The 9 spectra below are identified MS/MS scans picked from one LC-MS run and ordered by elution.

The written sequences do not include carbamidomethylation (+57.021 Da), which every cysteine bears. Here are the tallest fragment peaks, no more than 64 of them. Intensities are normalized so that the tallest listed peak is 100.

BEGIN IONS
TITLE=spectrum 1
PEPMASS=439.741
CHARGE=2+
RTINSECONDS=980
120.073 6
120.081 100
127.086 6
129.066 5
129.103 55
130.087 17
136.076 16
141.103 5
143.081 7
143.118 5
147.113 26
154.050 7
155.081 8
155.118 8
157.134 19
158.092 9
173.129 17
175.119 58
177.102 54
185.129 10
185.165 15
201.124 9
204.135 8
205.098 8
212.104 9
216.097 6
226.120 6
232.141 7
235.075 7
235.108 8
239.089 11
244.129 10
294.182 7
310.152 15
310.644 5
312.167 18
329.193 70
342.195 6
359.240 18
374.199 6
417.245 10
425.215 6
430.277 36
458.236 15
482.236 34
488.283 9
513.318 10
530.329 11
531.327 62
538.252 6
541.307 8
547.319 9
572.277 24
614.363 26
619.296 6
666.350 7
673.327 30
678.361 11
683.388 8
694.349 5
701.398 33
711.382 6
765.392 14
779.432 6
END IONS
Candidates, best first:
  LSM[Oxidation]TAAIR, 95%
Assigned peaks:
y1-NH3: 158.092
a2: 173.129
y1: 175.119
b2: 201.124
internal TAA-H2O: 226.120
internal TAA: 244.129
y3: 359.240
y7-H2O++: 374.199
y4: 430.277
y5-H2O: 513.318
y5: 531.327
y6-CH4SO: 614.363
y6: 678.361
y7-CH4SO: 701.398
y7: 765.392

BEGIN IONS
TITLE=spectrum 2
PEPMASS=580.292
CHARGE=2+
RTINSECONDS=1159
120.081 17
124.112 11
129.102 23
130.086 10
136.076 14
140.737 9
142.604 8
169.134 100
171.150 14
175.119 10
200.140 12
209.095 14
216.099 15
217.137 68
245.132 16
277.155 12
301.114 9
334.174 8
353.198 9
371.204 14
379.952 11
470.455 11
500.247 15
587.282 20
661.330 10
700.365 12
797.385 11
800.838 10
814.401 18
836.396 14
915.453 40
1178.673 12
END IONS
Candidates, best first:
  LMTNLSEHSK, 99%
Assigned peaks:
y1-H2O: 129.102
y1-NH3: 130.086
internal TN: 216.099
a2: 217.137
b2: 245.132
y3: 371.204
y4: 500.247
y5: 587.282
y6: 700.365
y7-NH3: 797.385
y7: 814.401
y8: 915.453

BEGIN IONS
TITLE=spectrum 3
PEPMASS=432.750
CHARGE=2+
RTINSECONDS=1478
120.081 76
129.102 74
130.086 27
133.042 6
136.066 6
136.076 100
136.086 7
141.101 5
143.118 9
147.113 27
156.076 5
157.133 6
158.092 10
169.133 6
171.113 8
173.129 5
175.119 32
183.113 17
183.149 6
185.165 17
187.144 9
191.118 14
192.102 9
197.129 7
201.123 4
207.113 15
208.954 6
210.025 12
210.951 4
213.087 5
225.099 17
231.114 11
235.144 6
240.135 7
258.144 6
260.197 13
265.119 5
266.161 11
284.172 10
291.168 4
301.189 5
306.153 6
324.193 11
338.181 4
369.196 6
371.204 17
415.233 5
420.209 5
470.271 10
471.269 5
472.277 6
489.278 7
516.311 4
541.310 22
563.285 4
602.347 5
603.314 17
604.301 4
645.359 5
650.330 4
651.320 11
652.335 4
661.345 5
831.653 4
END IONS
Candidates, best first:
  [Gln->pyro-Glu]-QVIAVSHK, 85%
Assigned peaks:
y1-H2O: 129.102
y1-NH3: 130.086
y1: 147.113
a2: 183.113
y2-H2O: 266.161
y2: 284.172
b3: 324.193
y3: 371.204
y4: 470.271
y5: 541.310

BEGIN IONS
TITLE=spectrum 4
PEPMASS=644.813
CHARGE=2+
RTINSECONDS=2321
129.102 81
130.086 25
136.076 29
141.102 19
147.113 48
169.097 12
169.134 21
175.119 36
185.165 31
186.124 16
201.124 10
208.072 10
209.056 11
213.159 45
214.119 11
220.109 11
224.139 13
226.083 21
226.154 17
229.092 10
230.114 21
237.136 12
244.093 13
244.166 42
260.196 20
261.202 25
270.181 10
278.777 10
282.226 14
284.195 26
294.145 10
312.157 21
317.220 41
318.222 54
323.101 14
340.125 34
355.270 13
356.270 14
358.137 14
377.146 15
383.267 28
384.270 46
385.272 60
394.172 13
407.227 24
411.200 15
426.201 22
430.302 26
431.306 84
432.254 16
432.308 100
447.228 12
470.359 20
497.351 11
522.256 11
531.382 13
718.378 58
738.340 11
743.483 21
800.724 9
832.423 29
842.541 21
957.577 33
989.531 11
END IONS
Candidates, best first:
  ENNVNPVDYPK, 99%
Assigned peaks:
y1-H2O: 129.102
y1-NH3: 130.086
imm(Y): 136.076
y1: 147.113
b2-H2O: 226.083
y2-H2O: 226.154
b2: 244.093
y2: 244.166
internal PVD: 312.157
b3-H2O: 340.125
b3: 358.137
y3: 407.227
internal NPVD: 426.201
y4: 522.256
y6: 718.378
y7: 832.423

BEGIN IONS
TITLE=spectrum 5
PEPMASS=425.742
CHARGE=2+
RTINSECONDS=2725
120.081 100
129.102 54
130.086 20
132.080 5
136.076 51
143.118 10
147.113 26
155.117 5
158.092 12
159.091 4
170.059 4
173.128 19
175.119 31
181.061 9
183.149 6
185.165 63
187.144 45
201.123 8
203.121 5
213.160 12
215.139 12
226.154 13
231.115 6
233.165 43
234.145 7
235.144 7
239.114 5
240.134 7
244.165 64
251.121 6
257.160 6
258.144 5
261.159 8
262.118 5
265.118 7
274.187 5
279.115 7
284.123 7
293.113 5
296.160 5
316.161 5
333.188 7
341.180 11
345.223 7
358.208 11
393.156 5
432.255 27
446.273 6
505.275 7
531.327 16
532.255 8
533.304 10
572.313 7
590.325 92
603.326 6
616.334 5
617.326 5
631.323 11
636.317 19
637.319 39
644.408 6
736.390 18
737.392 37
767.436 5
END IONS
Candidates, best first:
  LFGSIGTR, 95%
Assigned peaks:
imm(F): 120.081
y1-NH3: 158.092
y1: 175.119
a2: 233.165
internal GSI-H2O: 240.134
internal GSI: 258.144
b2: 261.159
y3-NH3: 316.161
y3: 333.188
y4: 446.273
y5: 533.304
y6-H2O: 572.313
y6: 590.325
y7: 737.392

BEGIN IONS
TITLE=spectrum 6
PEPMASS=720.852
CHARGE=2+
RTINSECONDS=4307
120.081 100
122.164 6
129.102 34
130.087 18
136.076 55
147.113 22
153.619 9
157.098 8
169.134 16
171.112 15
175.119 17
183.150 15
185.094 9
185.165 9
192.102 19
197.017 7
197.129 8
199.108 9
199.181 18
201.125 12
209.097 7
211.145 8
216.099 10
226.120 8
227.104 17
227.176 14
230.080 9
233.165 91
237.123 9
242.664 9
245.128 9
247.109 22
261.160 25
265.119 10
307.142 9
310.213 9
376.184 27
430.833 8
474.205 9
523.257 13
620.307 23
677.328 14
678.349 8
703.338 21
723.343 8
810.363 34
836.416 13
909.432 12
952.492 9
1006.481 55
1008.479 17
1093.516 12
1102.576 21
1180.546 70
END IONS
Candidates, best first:
  FISSPVATVCM[Oxidation]GR, 95%
Assigned peaks:
imm(F): 120.081
y1: 175.119
a2: 233.165
b2: 261.160
y7: 810.363
y8: 909.432
y9: 1006.481
y10: 1093.516
y11: 1180.546

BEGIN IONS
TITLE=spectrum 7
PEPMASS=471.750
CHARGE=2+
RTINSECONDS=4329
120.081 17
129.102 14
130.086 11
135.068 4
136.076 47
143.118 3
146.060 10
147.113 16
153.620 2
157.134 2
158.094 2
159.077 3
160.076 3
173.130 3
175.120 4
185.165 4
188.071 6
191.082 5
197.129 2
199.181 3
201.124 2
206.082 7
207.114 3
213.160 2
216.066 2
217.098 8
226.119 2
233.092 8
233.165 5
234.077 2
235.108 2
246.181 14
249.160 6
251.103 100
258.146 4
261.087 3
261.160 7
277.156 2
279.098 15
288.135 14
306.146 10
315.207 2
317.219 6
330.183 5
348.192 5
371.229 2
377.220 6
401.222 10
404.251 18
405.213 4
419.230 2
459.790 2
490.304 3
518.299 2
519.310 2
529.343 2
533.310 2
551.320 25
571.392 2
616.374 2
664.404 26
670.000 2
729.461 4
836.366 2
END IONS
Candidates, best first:
  DYLFSAVK, 98%
Assigned peaks:
imm(F): 120.081
y1-H2O: 129.102
y1-NH3: 130.086
imm(Y): 136.076
y1: 147.113
internal SA: 159.077
internal FS-CO: 207.114
internal FS-H2O: 217.098
internal LF-CO: 233.165
internal FS: 235.108
y2: 246.181
internal YL-CO: 249.160
a2: 251.103
internal SAV: 258.146
b2-H2O: 261.087
internal LF: 261.160
internal YL: 277.156
b2: 279.098
internal FSA-H2O: 288.135
internal FSA: 306.146
y3: 317.219
internal LFS-H2O: 330.183
internal LFS: 348.192
y4: 404.251
internal FSAV: 405.213
internal LFSA: 419.230
y5-H2O: 533.310
y5: 551.320
y6: 664.404

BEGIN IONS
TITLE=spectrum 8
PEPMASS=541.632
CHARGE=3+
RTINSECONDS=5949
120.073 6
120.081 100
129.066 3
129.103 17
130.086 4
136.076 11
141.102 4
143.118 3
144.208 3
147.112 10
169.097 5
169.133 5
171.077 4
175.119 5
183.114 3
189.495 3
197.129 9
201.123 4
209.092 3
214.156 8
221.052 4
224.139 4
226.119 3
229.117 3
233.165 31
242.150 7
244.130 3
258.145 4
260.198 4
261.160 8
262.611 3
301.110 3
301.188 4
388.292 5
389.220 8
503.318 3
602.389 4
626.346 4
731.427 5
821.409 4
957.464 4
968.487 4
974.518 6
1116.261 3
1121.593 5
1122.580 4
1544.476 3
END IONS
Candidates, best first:
  FIQLFNEEVDKLK, 99%
Assigned peaks:
imm(F): 120.081
y1-H2O: 129.103
y1-NH3: 130.086
y1: 147.112
internal EV-CO: 201.123
internal IQ-CO: 214.156
internal EV: 229.117
a2: 233.165
internal IQ: 242.150
internal DK: 244.130
y2: 260.198
b2: 261.160
y3: 388.292
b3: 389.220
y4: 503.318
y5: 602.389
y6: 731.427
y8: 974.518
y9: 1121.593

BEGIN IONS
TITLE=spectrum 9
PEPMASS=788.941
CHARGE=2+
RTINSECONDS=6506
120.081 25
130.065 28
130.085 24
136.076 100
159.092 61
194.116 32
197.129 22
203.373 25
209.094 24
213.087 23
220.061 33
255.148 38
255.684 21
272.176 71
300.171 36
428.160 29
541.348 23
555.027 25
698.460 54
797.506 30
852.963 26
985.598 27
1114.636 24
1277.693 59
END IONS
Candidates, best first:
  WIYESTVPVLTLR, 90%
Assigned peaks:
imm(Y): 136.076
imm(W): 159.092
internal VP: 197.129
a2: 272.176
b2: 300.171
y6: 698.460
y7: 797.506
y9: 985.598
y10: 1114.636
y11: 1277.693

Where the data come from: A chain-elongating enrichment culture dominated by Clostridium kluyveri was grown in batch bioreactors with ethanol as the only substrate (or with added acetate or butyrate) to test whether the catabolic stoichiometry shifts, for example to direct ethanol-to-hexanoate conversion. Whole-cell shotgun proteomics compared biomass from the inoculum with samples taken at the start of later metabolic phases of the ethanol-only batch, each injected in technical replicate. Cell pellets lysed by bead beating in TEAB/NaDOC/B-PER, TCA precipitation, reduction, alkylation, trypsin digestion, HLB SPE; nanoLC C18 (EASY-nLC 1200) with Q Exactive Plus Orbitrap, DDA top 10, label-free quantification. Sample details: organism: Clostridium kluyveri-dominated enrichment culture; material: cell pellet; medium: mineral medium. The enzyme used for digestion was trypsin. Fragmentation method: HCD.